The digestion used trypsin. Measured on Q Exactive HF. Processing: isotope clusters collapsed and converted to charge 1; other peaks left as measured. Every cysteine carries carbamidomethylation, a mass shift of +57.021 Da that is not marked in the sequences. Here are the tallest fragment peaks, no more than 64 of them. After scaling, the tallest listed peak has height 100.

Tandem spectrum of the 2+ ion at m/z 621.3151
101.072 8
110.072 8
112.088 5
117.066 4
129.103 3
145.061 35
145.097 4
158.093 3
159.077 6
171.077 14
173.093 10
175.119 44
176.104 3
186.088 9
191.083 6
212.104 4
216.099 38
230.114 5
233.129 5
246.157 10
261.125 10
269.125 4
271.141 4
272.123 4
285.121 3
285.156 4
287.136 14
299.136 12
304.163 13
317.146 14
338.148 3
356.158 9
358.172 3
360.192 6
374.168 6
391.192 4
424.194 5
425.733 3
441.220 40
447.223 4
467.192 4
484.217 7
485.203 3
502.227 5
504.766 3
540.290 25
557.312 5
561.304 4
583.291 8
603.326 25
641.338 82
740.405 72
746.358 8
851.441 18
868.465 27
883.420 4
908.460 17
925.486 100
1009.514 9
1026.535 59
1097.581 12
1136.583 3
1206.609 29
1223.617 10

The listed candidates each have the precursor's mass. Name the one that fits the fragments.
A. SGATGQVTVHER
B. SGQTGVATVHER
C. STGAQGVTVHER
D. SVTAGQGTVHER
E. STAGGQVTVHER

A

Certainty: firm, 99%
Matched peaks:
Q immonium 101.072
H immonium 110.072
R-NH3 immonium 112.088
a(2) 117.066
b(2) 145.061
int AT-CO 145.097
y(1)-NH3 158.093
int TG 159.077
int AT 173.093
y(1) 175.119
int GQ 186.088
int GAT-H2O 212.104
b(3) 216.099
int GAT 230.114
int GQV 285.156
y(2)-NH3 287.136
b(4)-H2O 299.136
y(2) 304.163
b(4) 317.146
b(5)-H2O 356.158
int ATGQ 358.172
b(5) 374.168
y(3)-NH3 424.194
y(7)-H2O++ 425.733
y(3) 441.220
b(6)-H2O 484.217
b(6)-NH3 485.203
b(6) 502.227
y(9)-H2O++ 504.766
y(4) 540.290
b(7)-H2O 583.291
y(5) 641.338
y(6) 740.405
y(7)-NH3 851.441
y(7) 868.465
y(8)-NH3 908.460
y(8) 925.486
y(9)-NH3 1009.514
y(9) 1026.535
y(10) 1097.581
y(11)-H2O 1136.583